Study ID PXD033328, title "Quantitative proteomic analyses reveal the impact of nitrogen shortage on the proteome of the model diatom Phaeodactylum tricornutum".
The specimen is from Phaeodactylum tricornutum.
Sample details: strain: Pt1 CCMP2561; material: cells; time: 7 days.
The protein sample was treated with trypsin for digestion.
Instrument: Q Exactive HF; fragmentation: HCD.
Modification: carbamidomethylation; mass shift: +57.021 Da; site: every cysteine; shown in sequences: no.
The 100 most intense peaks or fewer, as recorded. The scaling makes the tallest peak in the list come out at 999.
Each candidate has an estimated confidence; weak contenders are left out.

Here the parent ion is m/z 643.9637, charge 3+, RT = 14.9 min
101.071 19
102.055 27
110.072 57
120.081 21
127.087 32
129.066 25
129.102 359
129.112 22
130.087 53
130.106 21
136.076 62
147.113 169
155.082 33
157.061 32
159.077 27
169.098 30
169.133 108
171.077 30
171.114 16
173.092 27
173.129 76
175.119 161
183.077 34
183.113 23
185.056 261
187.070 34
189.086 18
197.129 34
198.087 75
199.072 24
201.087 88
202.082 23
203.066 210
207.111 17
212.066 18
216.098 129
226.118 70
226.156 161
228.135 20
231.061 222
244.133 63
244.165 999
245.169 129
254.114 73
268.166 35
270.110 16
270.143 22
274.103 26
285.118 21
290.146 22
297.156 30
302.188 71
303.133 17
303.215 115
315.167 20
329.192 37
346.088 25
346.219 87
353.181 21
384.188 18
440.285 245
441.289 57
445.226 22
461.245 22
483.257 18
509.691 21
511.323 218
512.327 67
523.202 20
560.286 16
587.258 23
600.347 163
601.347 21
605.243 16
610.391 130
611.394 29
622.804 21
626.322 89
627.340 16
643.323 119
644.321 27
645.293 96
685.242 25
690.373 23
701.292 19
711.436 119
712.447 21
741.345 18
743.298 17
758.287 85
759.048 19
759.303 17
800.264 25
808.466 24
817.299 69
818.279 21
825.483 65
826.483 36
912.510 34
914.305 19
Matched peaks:
y_1 147.113
y_2 244.165
y_4 440.285
y_5 511.323
y_6 610.391
y_7 711.436
y_8 825.483
y_9 912.510
b_2 231.061
b_3 346.088
b_7 817.299
b_9++ 509.691
y_1-H2O 129.102
y_1-NH3 130.087
y_2-H2O 226.156
b_6-H2O 685.242
b_7-NH3 800.264
b_8-NH3 914.305
a_2 203.066
internal AP 169.098
internal PV-CO 169.133
internal VA 171.114
internal PV 197.129
internal NT-H2O 198.087
internal NS 202.082
internal NT 216.098
internal VAP 268.166
internal NTV-H2O 297.156
internal NTV 315.167
y_1-H2O 13C 130.106
y_2 13C 245.169
y_4 13C 441.289
y_5 13C 512.327
y_6 13C 611.394
y_8 13C 826.483
Matches: {"DDDDKNNNSSNTVAPVPK": 0.99}
Modifications: none; Formula: C77H124N24O34; Error: -1.0 ppm; Explained intensity: 59%; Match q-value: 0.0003; Protein's organism: Phaeodactylum tricornutum; Measured neutral mass: 1928.869 Da